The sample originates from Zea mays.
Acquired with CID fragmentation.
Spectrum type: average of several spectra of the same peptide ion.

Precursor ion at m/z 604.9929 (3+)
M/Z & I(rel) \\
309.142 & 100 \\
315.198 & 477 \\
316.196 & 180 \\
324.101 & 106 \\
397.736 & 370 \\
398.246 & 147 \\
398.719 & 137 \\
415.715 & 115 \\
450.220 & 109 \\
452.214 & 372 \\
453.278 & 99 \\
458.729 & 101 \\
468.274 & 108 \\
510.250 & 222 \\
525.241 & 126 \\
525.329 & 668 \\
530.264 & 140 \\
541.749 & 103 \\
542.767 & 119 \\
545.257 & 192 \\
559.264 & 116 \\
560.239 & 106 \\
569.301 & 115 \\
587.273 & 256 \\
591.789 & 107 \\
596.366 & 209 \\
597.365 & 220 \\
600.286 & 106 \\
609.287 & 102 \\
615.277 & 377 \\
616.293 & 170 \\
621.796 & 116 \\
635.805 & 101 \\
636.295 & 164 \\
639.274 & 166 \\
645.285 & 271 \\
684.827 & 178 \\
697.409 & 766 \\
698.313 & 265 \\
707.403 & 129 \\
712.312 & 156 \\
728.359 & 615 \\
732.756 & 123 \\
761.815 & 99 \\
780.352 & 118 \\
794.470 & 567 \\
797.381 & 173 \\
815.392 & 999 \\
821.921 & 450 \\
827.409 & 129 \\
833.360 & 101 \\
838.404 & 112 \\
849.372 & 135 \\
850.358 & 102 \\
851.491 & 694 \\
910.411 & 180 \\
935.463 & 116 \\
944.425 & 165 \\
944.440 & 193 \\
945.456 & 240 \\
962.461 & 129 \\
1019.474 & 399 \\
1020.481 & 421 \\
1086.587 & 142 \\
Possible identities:
- AVSGHYISFGPTAPIPAK, probability 99%
Theoretical neutral mass: 1811.9570 Da; Intensity explained: 59%; Residues whose order the peaks leave open: A1-V2, S3-H5, P14-I15, P16-K18
Fragment assignments: 315.198 y3 | 316.196 y3 13C | 397.736 y8++ | 452.214 b5 | 510.250 b10++ | 525.329 y5 | 596.366 y6 | 600.286 b12-H2O++ | 609.287 b12++ | 615.277 b6 | 635.805 b13-H2O++ | 697.409 y7 | 728.359 b7 | 794.470 y8 | 797.381 b8-H2O | 815.392 b8 | 821.921 y16++ | 851.491 y9 | 944.440 b9-H2O | 962.461 b9 | 1019.474 b10 | 1020.481 b10 13C